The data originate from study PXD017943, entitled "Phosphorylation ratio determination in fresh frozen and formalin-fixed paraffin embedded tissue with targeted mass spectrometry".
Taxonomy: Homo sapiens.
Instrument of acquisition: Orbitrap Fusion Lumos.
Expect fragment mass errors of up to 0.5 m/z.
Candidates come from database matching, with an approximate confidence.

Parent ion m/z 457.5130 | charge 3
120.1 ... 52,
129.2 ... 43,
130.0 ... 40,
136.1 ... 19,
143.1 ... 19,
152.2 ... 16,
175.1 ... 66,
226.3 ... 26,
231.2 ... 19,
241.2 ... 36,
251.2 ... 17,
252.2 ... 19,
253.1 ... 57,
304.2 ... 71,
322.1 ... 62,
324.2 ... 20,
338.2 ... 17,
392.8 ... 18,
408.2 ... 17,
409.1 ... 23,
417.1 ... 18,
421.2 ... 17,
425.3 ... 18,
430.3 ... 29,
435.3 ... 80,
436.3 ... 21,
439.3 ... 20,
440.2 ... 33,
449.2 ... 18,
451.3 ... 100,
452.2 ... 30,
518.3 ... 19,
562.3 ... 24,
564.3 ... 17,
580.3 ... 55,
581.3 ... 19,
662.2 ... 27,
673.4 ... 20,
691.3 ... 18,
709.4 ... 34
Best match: Y[Phospho]RPT[Phospho]IEM[Oxidation]ER (prob. 75%)
Precursor neutral mass: 1369.517 Da
Assigned peaks: y3+ 451.3; y2+ 304.2; y1+ 175.1; y4+ 580.3; y3+ iso1 452.2; y3++ 226.3; y4+ iso1 581.3; precursor-H3PO4+++ 425.3; y8++ 564.3